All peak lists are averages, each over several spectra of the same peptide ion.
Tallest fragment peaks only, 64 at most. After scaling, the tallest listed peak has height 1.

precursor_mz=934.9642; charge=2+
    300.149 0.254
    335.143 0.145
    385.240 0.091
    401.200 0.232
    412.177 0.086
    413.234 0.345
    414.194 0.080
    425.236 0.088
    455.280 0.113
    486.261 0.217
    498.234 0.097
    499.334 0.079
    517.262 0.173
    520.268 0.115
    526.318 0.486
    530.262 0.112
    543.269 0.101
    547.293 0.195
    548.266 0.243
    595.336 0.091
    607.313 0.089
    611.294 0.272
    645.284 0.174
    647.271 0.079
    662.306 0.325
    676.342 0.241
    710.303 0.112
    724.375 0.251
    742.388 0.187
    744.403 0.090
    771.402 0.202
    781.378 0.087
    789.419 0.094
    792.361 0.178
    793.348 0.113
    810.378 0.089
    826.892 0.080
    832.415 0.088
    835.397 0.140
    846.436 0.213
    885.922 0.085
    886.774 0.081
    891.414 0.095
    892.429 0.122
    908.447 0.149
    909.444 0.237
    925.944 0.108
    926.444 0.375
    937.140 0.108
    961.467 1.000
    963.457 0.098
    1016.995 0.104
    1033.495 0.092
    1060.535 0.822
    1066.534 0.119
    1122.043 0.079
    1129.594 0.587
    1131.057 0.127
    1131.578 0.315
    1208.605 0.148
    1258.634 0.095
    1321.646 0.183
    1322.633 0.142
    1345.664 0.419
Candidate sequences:
1. VTAEFNFVN[+0.9840]GIELVC[+57.0215]R	99%
Stretches of unproven order: V1-E4, L13-V14, C15-R16
Ions assigned: 961.47 = y8, 1060.54 = y9, 926.44 = prec-NH3++, 413.23 = int. GIEL, 662.31 = b6, 300.15 = int. GIE, 548.27 = b5, 676.34 = y5, 401.20 = b4, 846.44 = y7, 771.40 = y6-H2O, 547.29 = y4, 1321.65 = y11, 792.36 = b7-NH3, 645.28 = b6-NH3, 908.45 = b8, 335.14 = y2, 1322.63 = b12, 520.27 = a5, 455.28 = int. IELV, 530.26 = b5-H2O, 925.94 = prec-H2O++, 891.41 = b8-NH3, 789.42 = y6

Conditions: The sample was prepared from Zea mays. Fragmentation method: CID.